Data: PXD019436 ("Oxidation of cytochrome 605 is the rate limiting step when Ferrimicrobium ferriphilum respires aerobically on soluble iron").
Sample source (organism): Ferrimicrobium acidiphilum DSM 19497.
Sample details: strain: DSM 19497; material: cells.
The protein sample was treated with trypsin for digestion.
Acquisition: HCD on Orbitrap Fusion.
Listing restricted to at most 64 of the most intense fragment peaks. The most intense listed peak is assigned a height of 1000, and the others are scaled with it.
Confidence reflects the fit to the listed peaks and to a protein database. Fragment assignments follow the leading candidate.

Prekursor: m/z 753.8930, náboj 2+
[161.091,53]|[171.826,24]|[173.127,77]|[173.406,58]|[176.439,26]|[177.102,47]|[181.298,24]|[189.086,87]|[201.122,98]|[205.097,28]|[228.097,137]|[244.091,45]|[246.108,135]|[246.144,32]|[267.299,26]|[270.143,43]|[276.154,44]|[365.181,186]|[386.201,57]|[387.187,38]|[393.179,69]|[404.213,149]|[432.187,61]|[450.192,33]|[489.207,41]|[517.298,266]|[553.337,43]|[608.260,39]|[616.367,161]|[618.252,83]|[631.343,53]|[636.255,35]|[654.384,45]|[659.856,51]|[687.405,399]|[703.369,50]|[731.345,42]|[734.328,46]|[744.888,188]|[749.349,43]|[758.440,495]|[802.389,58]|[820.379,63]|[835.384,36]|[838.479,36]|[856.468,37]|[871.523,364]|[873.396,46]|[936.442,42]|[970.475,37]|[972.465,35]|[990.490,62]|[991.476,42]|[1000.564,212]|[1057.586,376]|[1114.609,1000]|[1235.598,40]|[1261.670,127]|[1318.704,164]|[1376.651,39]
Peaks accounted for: a2+ at 161.091; internal GF-CO at 177.102; b2+ at 189.086; internal GF at 205.097; b3-H2O+ at 228.097; internal GGE at 244.091; b3+ at 246.108; y2+ at 276.154; a4+ at 365.181; y3-H2O+ at 386.201; y3-NH3+ at 387.187; b4+ at 393.179; y3+ at 404.213; b5-H2O+ at 432.187; b5+ at 450.192; b6-H2O+ at 489.207; y4+ at 517.298; y5+ at 616.367; b7-H2O+ at 618.252; y12++ at 631.343; b7+ at 636.255; y13++ at 659.856; y6+ at 687.405; y14++ at 703.369; b8-H2O+ at 731.345; precursor-H2O++ at 744.888; b8+ at 749.349; y7+ at 758.440; b9+ at 820.379; y8+ at 871.523; b10-H2O+ at 873.396; b11-H2O+ at 972.465; b11+ at 990.490; y9+ at 1000.564; y10+ at 1057.586; y11+ at 1114.609; y12+ at 1261.670; y13+ at 1318.704
Peptide: TSGFGGELAAVIQEK
Reliability: almost certain
Intensity explained: 85% | Bonds covered: 13 of 14 | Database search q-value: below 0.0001